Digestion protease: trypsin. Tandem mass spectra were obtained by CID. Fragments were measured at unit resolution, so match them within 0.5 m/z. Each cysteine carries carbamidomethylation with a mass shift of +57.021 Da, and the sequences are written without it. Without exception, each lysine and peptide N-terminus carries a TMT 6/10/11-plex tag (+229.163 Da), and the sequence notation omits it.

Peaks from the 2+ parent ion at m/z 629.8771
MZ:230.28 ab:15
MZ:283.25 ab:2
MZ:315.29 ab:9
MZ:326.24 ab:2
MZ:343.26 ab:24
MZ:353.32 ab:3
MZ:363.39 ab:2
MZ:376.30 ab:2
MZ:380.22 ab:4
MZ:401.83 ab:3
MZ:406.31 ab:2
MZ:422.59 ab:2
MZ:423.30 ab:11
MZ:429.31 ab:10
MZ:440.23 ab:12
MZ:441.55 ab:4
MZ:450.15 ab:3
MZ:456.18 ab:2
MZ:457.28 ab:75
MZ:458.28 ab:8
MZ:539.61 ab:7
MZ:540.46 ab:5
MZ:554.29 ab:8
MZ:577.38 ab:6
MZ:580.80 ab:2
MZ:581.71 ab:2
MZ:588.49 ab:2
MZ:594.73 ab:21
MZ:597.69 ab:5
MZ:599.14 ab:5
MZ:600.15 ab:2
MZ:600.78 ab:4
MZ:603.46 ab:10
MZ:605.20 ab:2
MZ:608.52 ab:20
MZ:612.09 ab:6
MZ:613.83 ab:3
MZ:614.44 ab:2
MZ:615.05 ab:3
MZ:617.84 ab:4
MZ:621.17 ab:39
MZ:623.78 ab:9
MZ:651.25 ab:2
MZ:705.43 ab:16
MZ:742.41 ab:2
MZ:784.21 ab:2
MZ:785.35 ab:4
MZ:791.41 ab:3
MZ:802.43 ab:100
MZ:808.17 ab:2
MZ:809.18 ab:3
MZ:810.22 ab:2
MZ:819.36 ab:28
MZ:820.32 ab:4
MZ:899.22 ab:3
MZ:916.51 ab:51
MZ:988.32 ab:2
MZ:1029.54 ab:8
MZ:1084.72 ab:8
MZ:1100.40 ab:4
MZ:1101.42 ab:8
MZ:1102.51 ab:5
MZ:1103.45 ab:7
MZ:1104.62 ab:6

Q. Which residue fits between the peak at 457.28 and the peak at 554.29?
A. Taking the difference yields 97.01, in agreement with proline (P), residue mass 97.05.

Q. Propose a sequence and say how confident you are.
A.
1. LNPPPAPPAR, 99%

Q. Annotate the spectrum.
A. 315.29 [a_1] | 326.24 [y_3-NH3] | 343.26 [b_1 or y_3] | 353.32 [y_7^2+] | 401.83 [y_8^2+] | 423.30 [y_4-NH3] | 429.31 [a_2] | 440.23 [y_4 or b_2-NH3] | 457.28 [b_2] | 458.28 [b_2 M+1] | 554.29 [b_3] | 608.52 [y_6] | 621.17 [prec-H2O^2+] | 705.43 [y_7] | 785.35 [y_8-NH3] | 802.43 [y_8] | 819.36 [b_6] | 820.32 [b_6 M+1] | 916.51 [y_9] | 1084.72 [b_9]

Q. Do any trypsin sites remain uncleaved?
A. The peptide contains none.

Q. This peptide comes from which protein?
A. WAS/WASL-interacting protein family member 3 (Wipf3, P0C7L0), residues 382 to 391.